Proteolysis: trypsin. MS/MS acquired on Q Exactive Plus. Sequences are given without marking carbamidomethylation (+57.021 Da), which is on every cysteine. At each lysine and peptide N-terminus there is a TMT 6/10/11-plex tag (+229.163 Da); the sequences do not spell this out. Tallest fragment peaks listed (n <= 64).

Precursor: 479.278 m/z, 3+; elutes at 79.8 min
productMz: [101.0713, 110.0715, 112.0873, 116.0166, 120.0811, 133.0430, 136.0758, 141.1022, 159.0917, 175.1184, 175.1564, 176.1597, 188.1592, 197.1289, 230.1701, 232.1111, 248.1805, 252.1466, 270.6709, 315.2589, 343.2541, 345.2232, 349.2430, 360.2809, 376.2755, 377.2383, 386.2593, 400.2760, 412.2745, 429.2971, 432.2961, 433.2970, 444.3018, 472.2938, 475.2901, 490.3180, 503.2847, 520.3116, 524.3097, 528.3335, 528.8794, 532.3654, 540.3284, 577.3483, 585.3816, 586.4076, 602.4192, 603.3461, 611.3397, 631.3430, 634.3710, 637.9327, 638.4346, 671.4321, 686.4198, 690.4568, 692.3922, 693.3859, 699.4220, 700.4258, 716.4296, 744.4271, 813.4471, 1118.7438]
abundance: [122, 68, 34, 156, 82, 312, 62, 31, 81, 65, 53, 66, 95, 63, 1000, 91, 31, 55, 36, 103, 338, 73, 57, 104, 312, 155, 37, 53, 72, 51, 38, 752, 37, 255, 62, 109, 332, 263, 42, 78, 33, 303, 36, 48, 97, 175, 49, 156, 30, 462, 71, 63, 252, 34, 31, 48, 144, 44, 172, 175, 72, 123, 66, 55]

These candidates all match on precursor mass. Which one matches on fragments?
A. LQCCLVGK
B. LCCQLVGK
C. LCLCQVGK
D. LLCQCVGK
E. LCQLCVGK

E - LCQLCVGK. Matched b and y ions stand at 5 for A, 5 for B, 5 for C, 6 for D and 8 for E.

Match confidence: 99%
Annotated peaks: 230.1701 is intact tag, 433.2970 is y2, 631.3430 is b3, 343.2541 is b1, 503.2847 is b2, 133.0430 is immonium C(cam), 376.2755 is y1, 532.3654 is y3, 603.3461 is a3, 692.3922 is y4, 744.4271 is b4, 101.0713 is immonium Q, 315.2589 is a1, 716.4296 is a4, 475.2901 is a2
Probable second peptide in the scan: LELNVGSNK (3+, m/z 477.96): 472.2938 is b2, 490.3180 is y2, 577.3483 is y3, 585.3816 is b3, 634.3710 is y4, 699.4220 is b4